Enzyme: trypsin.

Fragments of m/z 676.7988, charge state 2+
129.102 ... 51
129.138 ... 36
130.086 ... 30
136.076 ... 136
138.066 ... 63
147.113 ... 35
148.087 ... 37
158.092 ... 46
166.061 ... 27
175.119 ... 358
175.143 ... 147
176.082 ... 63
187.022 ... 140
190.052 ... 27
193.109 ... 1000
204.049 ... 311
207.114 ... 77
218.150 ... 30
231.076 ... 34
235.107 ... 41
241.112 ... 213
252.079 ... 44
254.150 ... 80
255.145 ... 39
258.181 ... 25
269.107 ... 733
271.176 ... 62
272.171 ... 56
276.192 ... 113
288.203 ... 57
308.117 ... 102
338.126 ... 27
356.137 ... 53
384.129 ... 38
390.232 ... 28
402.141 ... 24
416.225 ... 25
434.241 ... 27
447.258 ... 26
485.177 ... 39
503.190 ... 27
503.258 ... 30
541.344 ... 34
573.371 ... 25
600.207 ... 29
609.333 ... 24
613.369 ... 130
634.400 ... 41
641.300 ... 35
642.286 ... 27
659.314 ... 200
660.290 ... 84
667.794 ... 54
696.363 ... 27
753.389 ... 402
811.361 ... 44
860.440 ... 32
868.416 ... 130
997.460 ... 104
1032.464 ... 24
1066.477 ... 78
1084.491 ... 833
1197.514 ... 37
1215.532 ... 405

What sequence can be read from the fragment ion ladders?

At charge 2+, a precursor m/z of 676.7988 gives a neutral mass of 1351.583 Da.

y series from the C-terminal end, starting value H2O + H+ (19.018):
y1 175.119: +156.101 = R
y2 288.203: +113.084 = L/I
y ion 609.333: +321.130 = a gap, not read here
y ion 696.363: +87.030 = S
y ion 753.389: +57.026 = G
y ion 868.416: +115.027 = D
y ion 997.460: +129.044 = E
y ion 1084.491: +87.031 = S
y ion 1215.532: +131.041 = M
Intact peptide (MH+) less the final y ion: 137.06 = H

b series from the N-terminal end, starting value H+ (1.007):
b2 269.107: +268.100 = maybe H + M; order not shown
b3 356.137: +87.030 = S
b4 485.177: +129.040 = E
b5 600.207: +115.030 = D

That gives HMSEDGS<321.130>LR; these steps do not settle the rest. Each L may be isoleucine.

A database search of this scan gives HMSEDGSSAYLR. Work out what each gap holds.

321.130: SAY, 321.132 by calculation
Peptide mass: 1351.583 Da (calculated).

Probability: 0.99
Peak labels: 136.08 imm. Y, 158.09 y(1)-NH3+, 175.12 y(1)+, 207.11 AY-CO internal, 235.11 AY internal, 241.11 a(2)+, 269.11 b(2)+, 271.18 y(2)-NH3+, 288.20 y(2)+, 338.13 b(3)-H2O+, 356.14 b(3)+, 434.24 y(3)-NH3+, 485.18 b(4)+, 600.21 b(5)+, 609.33 y(5)+, 667.79 prec-H2O++, 696.36 y(6)+, 753.39 y(7)+, 868.42 y(8)+, 997.46 y(9)+, 1066.48 y(10)-H2O+, 1084.49 y(10)+, 1197.51 y(11)-H2O+, 1215.53 y(11)+